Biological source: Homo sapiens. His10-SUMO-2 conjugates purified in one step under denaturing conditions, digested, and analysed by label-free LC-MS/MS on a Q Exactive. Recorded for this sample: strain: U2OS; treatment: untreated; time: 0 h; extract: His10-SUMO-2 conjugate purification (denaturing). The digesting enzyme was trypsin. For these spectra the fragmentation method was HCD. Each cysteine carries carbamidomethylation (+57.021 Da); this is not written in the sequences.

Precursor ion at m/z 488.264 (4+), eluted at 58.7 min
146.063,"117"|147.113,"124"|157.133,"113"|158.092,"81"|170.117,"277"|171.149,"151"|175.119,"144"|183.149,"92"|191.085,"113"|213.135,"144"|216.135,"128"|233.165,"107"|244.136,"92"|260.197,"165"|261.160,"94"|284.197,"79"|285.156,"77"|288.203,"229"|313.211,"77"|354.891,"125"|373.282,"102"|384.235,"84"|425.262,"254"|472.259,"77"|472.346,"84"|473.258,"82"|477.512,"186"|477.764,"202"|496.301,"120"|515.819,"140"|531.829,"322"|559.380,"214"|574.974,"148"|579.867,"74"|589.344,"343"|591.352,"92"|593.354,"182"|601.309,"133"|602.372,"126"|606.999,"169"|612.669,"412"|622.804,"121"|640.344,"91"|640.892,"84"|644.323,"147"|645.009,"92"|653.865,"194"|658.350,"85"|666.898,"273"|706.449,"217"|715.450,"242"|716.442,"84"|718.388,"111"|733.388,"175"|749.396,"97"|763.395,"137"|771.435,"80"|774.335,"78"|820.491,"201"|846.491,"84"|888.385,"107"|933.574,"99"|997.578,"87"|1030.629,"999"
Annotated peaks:
- y1 +R, 175.119
- y2 +L, 288.203
- y3 +H, 425.262
- y3 2+, 213.135
- y4 +A, 496.301
- y5 +P, 593.354
- y9 2+, 531.829
- y9 3+, 354.891
- y10 2+ +D, 589.344
- y11 2+ +E, 653.865
- y12 2+ +E, 718.388
- y14 3+ +RM, 574.974
- y15 3+ +L, 612.669
- b3 +(+43.01)-ALR, 384.235
- b5 +ME, 644.323
- b7 +ED, 888.385
- b10 2+ +SIR, 622.804
- b13 2+ +LPA, 763.395
- y1-NH3, 158.092
What it could be:
1) (+43.01)-ALRMEEDSIRLPAHLR, high
PTMs: carbamylation on the N-terminus | Chemical formula: C82H140N28O25S | Calculated mass: 1949.0265 Da | Backbone bonds with an ion: 13 of 15 | From protein: Transcription factor ETV6 (ETV6, P41212) | Position in protein: 40-55 | Organism: Homo sapiens